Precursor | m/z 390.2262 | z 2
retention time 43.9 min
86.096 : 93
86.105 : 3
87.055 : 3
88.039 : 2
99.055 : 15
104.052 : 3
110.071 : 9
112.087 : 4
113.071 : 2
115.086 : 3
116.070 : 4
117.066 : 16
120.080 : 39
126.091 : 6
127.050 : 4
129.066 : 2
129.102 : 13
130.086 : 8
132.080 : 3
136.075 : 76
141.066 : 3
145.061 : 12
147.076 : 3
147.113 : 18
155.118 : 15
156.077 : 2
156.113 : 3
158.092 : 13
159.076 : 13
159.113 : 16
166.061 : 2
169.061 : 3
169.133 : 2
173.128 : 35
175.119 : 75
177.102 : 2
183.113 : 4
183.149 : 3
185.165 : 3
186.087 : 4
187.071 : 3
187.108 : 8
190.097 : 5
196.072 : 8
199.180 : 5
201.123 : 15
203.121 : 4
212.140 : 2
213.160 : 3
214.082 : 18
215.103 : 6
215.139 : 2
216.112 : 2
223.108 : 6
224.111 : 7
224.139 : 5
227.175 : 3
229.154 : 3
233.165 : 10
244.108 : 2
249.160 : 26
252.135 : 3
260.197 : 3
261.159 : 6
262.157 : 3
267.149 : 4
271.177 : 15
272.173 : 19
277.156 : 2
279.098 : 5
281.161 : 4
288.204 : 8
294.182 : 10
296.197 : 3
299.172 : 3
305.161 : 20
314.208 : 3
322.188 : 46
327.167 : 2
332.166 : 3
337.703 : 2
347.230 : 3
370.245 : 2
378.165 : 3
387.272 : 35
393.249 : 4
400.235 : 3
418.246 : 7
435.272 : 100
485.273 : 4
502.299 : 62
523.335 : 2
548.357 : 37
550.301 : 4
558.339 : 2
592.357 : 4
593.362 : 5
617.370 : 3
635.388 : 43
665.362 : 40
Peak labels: y1 +R = 175.119, y2 +F = 322.188, y3 +L = 435.272, y4 +L = 548.357, y5 +S = 635.388, b2 +GS = 145.061, y1-NH3 = 158.092, y2-NH3 = 305.161, y3-NH3 = 418.246, b2-H2O = 127.050, b3-H2O = 214.082, b4-H2O = 327.167, a2 = 117.066, internal SL-CO = 173.128, internal SL-H2O = 183.113, internal LL-CO = 199.180, internal SL = 201.123, internal LL = 227.175, internal LF-CO = 233.165, internal LF = 261.159, internal SLL-H2O = 296.197, internal SLL = 314.208, imm. L/I = 86.096, imm. R-NH3 = 112.087, imm. F = 120.080
Interpretation: GSSLLFR [good]
Precursor error: +5.3 ppm | Share of listed intensity explained: 50% | Observed mass: 778.438 Da

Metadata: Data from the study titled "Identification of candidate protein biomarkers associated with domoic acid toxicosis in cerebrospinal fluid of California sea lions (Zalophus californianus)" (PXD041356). Species: Zalophus californianus. Experimental condition: material: cerebrospinal fluid; setting: stranded animals in rehabilitation, collected post-mortem. Digestion enzyme: trypsin. The instrument was Orbitrap Fusion Lumos.